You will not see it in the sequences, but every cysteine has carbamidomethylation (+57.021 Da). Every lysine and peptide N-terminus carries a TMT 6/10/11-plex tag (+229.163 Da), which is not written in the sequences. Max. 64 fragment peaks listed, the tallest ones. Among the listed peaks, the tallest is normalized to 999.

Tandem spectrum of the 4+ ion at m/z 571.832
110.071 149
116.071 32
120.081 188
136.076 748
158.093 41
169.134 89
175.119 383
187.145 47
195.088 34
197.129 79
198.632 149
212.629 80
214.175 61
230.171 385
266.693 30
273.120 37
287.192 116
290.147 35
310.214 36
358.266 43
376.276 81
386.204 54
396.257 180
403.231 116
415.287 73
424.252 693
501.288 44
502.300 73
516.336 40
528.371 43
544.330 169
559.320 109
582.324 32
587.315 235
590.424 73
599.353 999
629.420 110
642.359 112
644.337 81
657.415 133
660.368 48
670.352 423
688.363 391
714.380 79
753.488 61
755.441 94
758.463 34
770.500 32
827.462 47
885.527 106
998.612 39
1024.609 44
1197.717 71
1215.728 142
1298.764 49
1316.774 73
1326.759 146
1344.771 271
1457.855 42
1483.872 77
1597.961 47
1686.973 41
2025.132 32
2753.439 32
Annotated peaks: immonium H at 110.071, immonium Y at 136.076, y1-17 at 158.093, internal-PV-28 at 169.134, y1 at 175.119, internal-PV at 197.129, b2^2+ at 212.629, cleaved tag at 230.171, y2-17 at 273.120, b1 at 287.192, y2 at 290.147, internal-PVL at 310.214, y3-17 at 386.204, a2 at 396.257, y3 at 403.231, internal-GK at 415.287, b2 at 424.252, y4 at 502.300, internal-IGK at 528.371, internal-GKE at 544.330, a3 at 559.320, y5-17 at 582.324, b3 at 587.315, y5 at 599.353, internal-TIGK at 629.420, internal-IGKE at 657.415, a4 at 660.368, b4-18 at 670.352, b4 at 688.363, y6 at 714.380, y7 at 827.462, b7-18 at 1197.717, b7 at 1215.728, a8 at 1316.774, b8-18 at 1326.759, b8 at 1344.771, b9 at 1457.855, y11 at 1483.872
First choice: GHYTIGKEIIDPVLDR
Chance of being right: 99%
Modifications: only the fixed ones | Elemental formula: C98[13C]8H172N24[15N]2O29 | Cleavages seen: 14 of 15 | Protein match: Tubulin alpha-4A chain (TUBA4A, P68366) | Residues: 106-121 | Order not shown by the fragments: G6-K7

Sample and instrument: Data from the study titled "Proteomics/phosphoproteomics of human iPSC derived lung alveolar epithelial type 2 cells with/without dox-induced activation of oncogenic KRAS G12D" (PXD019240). In terms of species, the sample is from Homo sapiens. Proteolytic enzyme: trypsin. The instrument used was Q Exactive HF-X. Fragment peaks have been charge-reduced to 1+ wherever their charge could be determined.